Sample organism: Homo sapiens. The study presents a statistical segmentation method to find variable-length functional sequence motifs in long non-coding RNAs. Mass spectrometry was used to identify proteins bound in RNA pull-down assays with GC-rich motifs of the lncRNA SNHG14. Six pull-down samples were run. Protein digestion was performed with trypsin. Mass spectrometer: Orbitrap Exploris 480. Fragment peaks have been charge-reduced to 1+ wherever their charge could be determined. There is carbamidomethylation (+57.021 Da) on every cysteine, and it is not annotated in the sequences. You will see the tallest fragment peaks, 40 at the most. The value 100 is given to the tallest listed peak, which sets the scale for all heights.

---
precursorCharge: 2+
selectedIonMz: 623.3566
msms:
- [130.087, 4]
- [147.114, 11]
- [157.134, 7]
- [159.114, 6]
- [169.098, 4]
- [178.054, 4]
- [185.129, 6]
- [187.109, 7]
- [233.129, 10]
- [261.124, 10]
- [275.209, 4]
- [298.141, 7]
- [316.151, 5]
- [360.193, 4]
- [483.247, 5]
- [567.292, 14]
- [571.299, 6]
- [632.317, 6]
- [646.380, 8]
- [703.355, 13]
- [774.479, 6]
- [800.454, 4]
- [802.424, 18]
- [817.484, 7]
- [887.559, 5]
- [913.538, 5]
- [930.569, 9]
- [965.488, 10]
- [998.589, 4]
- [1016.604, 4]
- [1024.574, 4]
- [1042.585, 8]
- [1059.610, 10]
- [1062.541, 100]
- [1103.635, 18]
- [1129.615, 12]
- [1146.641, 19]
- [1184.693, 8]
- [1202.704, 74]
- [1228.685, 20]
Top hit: VSELK[+43.0058]EELKK
Estimated confidence: 90%
Modified residues: carbamylation on K5
Calculated monoisotopic mass: 1244.6976 Da
Cleavages seen: 7 of 9
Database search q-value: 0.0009
Measured neutral mass: 1244.699 Da
What each peak is: 130.087: y1-NH3, 147.114: y1, 159.114: a2, 169.098: b2-H2O, 187.109: b2, 275.209: y2, 298.141: b3-H2O, 316.151: b3, 646.380: y5, 800.454: y6-NH3, 817.484: y6, 913.538: y7-NH3, 930.569: y7, 1042.585: y8-NH3, 1059.610: y8, 1129.615: y9-NH3, 1146.641: y9